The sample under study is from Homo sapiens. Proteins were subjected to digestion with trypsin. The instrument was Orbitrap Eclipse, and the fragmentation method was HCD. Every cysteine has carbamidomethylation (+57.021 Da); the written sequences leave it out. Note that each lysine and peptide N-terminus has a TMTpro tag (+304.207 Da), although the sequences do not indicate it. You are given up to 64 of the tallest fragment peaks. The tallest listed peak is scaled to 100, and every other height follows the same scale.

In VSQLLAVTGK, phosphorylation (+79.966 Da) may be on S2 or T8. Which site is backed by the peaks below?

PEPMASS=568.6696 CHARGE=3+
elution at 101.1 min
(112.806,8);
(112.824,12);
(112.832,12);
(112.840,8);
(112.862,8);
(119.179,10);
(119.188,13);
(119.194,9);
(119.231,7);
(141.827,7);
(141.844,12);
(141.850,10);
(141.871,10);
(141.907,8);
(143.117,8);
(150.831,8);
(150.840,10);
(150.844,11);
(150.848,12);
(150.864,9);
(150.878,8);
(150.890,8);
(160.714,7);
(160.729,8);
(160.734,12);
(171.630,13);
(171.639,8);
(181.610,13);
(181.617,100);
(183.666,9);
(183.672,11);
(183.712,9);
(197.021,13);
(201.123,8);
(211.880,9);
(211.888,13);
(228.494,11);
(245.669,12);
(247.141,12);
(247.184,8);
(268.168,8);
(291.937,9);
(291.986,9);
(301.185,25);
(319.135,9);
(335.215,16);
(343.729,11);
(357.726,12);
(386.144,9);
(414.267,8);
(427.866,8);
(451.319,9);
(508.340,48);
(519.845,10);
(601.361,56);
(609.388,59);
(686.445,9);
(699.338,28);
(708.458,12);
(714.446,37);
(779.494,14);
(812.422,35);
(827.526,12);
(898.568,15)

site: S2 | peptide: VS(ph)QLLAVTGK. Supporting ion data: y3 at 609.388, b3 at 699.338 and b4 at 812.422. Fit: S2, not T8.

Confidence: 99%
Annotated peaks: 609.388 = y3 | 601.361 = b3-H3PO4 | 508.340 = y2 | 714.446 = b4-H3PO4 | 812.422 = b4 | 699.338 = b3 | 898.568 = b6-H3PO4 | 779.494 = y5 | 708.458 = y4 | 827.526 = b5-H3PO4 | 451.319 = y1